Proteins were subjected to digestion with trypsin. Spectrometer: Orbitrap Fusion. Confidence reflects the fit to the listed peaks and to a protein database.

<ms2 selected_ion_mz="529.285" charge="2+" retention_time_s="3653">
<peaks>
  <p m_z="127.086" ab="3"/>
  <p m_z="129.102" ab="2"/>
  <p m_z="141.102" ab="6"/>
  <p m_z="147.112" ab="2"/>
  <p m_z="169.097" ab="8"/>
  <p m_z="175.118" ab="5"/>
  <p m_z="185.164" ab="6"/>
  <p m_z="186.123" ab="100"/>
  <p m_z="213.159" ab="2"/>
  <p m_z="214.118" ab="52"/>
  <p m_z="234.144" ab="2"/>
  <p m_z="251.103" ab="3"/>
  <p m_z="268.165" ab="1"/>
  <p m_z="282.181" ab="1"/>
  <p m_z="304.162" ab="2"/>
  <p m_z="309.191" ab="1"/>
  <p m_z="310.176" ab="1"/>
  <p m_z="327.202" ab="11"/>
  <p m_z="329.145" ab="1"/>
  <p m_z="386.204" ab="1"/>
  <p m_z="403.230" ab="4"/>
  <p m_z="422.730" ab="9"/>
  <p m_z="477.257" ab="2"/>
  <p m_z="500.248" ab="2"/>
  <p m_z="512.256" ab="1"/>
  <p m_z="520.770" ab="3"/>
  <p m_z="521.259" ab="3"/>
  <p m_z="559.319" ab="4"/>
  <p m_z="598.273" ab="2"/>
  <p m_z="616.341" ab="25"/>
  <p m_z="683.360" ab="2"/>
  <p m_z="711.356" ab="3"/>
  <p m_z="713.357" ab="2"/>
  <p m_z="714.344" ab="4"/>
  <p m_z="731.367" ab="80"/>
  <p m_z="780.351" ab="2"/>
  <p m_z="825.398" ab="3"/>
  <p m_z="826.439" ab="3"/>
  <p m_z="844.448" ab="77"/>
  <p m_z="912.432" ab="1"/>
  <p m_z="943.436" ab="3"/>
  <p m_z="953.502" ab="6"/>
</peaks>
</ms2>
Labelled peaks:
175.118 y1+
185.164 internal-VI-CO
186.123 a2+
213.159 internal-VI
214.118 b2+
304.162 y2+
309.191 b3-H2O+
310.176 b3-NH3+
327.202 b3+
329.145 internal-N[+0.9840]GGV
386.204 y3-NH3+
403.230 y3+
422.730 y8++
520.770 prec-NH3++
559.319 y5+
616.341 y6+
713.357 y7-H2O+
714.344 y7-NH3+
731.367 y7+
826.439 y8-H2O+
844.448 y8+
Hits:
1. NVIN[+0.9840]GGVVER [0.99]
PTMs: deamidation on N4; Intensity explained: 87%; Cleavages seen: 7 of 9; Order not fixed by the main ion series: N1-V2, G6-V7